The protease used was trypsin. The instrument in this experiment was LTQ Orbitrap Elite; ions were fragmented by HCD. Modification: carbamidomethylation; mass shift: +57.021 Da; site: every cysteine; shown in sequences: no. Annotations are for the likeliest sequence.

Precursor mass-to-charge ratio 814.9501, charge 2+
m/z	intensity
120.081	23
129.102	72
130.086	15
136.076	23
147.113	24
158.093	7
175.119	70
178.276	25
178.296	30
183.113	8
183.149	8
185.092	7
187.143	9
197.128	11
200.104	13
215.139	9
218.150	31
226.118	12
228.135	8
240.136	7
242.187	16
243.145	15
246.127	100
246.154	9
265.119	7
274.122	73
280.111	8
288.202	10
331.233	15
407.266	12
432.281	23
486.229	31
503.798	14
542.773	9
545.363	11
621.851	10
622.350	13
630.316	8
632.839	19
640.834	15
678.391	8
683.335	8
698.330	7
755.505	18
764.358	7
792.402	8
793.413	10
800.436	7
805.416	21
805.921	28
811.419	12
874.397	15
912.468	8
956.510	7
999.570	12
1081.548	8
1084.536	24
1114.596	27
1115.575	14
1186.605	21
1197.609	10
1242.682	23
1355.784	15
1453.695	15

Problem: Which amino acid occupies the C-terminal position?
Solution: Lysine [K].

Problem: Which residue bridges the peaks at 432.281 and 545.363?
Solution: Gap: 113.082 | Match: leucine or isoleucine (L/I) | Residue mass: 113.084

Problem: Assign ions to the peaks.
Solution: y1-H2O at 129.102; y1-NH3 at 130.086; y1 at 147.113; int. IT-CO at 187.143; int. IT-H2O at 197.128; int. IT at 215.139; y2 at 218.150; int. IK at 242.187; a2 at 246.127; b2 at 274.122; y3 at 331.233; y4 at 432.281; b8++ at 486.229; b9++ at 542.773; y5 at 545.363; y11++ at 621.851; y11++ 13C at 622.350; b11-H2O++ at 640.834; y12++ at 678.391; y7 at 755.505; b7 at 874.397; y9 at 999.570; b9 at 1084.536; y10 at 1114.596; b10 at 1197.609; y11 at 1242.682; y12 at 1355.784

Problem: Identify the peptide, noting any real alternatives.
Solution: CIIKDDEPLITLAK (confident, 99%)

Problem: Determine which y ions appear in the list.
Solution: y1, y2, y3, y4, y5, y7, y9, y10, y11 and y12.

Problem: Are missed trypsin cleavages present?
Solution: 1 altogether: after K4.